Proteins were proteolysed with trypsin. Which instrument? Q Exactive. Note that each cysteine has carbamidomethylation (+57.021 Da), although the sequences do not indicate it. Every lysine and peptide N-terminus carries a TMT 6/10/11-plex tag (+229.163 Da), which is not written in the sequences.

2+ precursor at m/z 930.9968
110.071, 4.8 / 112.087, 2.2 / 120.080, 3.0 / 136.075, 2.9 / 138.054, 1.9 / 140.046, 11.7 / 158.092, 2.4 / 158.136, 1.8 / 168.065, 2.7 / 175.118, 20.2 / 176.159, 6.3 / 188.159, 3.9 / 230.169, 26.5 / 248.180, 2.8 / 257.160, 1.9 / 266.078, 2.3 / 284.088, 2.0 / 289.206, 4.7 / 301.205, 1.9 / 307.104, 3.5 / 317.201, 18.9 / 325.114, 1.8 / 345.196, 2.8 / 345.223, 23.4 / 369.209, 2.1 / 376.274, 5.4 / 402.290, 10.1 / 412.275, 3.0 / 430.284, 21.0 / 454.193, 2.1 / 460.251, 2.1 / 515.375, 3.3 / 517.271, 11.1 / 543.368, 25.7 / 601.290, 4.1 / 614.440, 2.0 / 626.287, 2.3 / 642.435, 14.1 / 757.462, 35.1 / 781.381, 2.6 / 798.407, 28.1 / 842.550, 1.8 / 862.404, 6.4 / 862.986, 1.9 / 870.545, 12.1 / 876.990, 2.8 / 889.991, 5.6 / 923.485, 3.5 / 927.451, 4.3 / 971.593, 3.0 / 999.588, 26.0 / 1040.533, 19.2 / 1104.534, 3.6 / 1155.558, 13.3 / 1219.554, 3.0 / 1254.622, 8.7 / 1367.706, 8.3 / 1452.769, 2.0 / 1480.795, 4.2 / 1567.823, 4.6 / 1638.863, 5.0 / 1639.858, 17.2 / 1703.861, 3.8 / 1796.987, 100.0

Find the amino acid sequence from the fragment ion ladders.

The uncharged mass of the precursor at m/z 930.9968 (2+) is 1859.979 Da.

The y series is read from the C-terminus and starts from water plus a proton (19.018):
y1 175.118: +156.100 = R
y3 345.223: +170.105 = perhaps A + V, or G + L/I (order unknown)
y4 460.251: +115.028 = D
y? 862.404: +402.153 = an open gap
y? 1104.534: +242.130 = perhaps E + L/I (order unknown)
y? 1219.554: +115.020 = D
From: last y ion; to: whole peptide (MH+); difference: 641.43 = an open gap

The b series goes from the N-terminus, and its starting value is a proton (1.007):
b1 317.201: +316.194 = S with the terminal +229.16
b2 430.284: +113.083 = L/I
b3 543.368: +113.084 = L/I
b4 642.435: +99.067 = V
b5 757.462: +115.027 = D
b6 870.545: +113.083 = L/I
b7 999.588: +129.043 = E

From these steps alone: SLLVDLE[402.153 Da]D[170.105 Da]R. Mass does not tell L from I, so L stands for either.

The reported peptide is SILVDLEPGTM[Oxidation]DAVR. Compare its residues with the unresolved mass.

- PGTM[Oxidation]: calculated 402.157, observed 402.153
- AV: calculated 170.106, observed 170.105
Whole peptide: calculated 1859.987 Da, measured 1859.979.

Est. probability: 98%
Fragment assignments: 757.462 [b5]; 798.407 [y8-CH4SO]; 230.169 [cleaved tag]; 999.588 [b7]; 543.368 [b3]; 345.223 [y3]; 430.284 [b2]; 175.118 [y1]; 1040.533 [y10-CH4SO]; 317.201 [b1]; 642.435 [b4]; 1155.558 [y11-CH4SO]; 870.545 [b6]; 402.290 [a2]; 1254.622 [y12-CH4SO]; 1367.706 [y13-CH4SO]; 862.404 [y8]; 289.206 [a1]; 927.451 [y9-CH4SO]; 1480.795 [y14-CH4SO]; 1104.534 [y10]; 515.375 [a3]; 971.593 [a7]; 1219.554 [y11]; 412.275 [b2-H2O]; 158.092 [y1-NH3]; 112.087 [Imm-R-NH3]; 460.251 [y4]; 1452.769 [b12-CH4SO]; 614.440 [a4]; 257.160 [y2-NH3]; 842.550 [a6]